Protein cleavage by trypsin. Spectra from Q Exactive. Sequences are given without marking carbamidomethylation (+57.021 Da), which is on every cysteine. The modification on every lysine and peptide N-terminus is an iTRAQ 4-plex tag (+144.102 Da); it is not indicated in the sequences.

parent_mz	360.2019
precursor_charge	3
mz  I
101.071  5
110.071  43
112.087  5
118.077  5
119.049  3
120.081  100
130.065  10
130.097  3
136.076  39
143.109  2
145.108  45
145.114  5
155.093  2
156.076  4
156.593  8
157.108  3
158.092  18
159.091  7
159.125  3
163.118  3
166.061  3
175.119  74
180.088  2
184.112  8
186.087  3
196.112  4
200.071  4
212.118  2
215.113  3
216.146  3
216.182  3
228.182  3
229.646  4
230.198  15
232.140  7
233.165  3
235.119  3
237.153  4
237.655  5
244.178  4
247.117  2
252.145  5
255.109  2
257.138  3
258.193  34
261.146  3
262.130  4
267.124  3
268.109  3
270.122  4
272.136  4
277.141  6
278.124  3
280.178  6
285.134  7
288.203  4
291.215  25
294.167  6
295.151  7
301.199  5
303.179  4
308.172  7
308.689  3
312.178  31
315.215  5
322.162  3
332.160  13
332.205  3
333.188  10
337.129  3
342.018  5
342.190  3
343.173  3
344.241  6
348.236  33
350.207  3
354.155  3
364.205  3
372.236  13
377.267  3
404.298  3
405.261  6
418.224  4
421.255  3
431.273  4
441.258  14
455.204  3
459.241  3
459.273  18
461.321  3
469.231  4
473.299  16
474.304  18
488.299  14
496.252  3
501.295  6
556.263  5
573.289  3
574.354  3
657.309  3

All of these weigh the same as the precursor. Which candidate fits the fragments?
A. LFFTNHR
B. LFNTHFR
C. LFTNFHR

Pick C, LFTNFHR. Matching b and y ions: 5 for A, 4 for B and 7 for C.

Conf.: 0.99
Annotation: y1 at 175.119, y2 at 312.178, y2^2+ at 156.593, y3 at 459.241, y4 at 573.289, b1 at 258.193, b2 at 405.261, y1-H2O at 157.108, y1-NH3 at 158.092, y2-H2O at 294.167, y2-NH3 at 295.151, y4-NH3 at 556.263, y5-NH3 at 657.309, b3-H2O at 488.299, a1 at 230.198, a2 at 377.267, int FH-CO at 257.138, int FH at 285.134, imm. H at 110.071, imm. R-NH3 at 112.087, imm. F at 120.081, tag ion at 145.108